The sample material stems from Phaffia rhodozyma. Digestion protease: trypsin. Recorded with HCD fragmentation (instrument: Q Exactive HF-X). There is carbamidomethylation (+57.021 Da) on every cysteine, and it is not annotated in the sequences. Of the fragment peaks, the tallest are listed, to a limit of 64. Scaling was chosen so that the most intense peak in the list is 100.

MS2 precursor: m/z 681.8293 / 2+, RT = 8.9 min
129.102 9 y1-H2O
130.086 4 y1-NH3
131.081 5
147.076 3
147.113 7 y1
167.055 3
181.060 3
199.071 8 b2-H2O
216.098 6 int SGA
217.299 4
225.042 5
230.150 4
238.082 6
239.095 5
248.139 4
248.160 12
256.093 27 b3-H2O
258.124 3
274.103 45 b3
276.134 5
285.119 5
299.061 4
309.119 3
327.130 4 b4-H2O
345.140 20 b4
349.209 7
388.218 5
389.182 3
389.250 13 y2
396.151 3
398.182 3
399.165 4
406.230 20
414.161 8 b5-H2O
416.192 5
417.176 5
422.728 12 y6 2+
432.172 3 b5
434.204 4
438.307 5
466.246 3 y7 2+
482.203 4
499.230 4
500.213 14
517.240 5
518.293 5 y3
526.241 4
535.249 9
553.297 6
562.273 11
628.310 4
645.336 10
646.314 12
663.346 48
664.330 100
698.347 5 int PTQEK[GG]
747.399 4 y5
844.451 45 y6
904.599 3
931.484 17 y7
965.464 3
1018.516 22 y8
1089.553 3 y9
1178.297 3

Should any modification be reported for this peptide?
Yes. Reportable: acetylation on the N-terminus and a diglycine remnant of ubiquitin on K11.

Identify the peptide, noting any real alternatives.
[Acetyl]-SSGASSPTQEK[GG]K
How sure: confident

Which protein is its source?
Hexose carrier protein (A0A0F7SP73), residues 2 to 13.